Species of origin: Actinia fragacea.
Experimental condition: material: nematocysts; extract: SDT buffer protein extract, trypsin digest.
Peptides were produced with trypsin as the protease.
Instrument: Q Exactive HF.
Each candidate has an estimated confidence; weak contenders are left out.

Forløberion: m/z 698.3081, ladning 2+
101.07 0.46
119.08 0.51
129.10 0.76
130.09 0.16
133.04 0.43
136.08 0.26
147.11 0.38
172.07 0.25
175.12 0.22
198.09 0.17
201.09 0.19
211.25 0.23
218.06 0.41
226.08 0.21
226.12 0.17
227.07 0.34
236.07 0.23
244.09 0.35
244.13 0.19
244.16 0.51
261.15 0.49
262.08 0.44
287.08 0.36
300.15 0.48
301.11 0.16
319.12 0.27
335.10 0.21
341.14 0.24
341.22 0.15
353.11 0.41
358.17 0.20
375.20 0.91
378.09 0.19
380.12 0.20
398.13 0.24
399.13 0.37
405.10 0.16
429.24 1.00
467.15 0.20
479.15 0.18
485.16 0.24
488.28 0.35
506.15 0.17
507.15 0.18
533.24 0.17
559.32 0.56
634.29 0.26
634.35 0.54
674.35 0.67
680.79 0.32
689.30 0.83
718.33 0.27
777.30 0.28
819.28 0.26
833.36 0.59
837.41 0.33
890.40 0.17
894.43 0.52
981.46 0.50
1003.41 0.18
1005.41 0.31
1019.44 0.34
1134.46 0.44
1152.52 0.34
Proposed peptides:
1. QDGNSGYDALNNK (almost certain, 99%)
Share of listed intensity explained: 48%
Backbone bonds with an ion: 11 of 12
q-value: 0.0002
Measured neutral mass: 1394.602 Da
Order not shown by the fragments: Q1-D2
Ions assigned: [(375.20, "y3"), (689.30, "p-H2O²⁺"), (129.10, "y1-H2O"), (674.35, "y6"), (559.32, "y5"), (894.43, "y8"), (981.46, "y9"), (261.15, "y2"), (300.15, "internal DAL"), (101.07, "a1"), (147.11, "y1"), (488.28, "y4"), (244.09, "b2"), (227.07, "b2-NH3"), (1152.52, "y11"), (837.41, "y7"), (136.08, "imm. Y"), (819.28, "b8-H2O"), (172.07, "internal GN"), (485.16, "b5-NH3"), (398.13, "b4-NH3"), (226.08, "b2-H2O"), (358.17, "y3-NH3"), (244.13, "y2-NH3"), (1003.41, "b10-H2O"), (130.09, "y1-NH3"), (301.11, "b3")]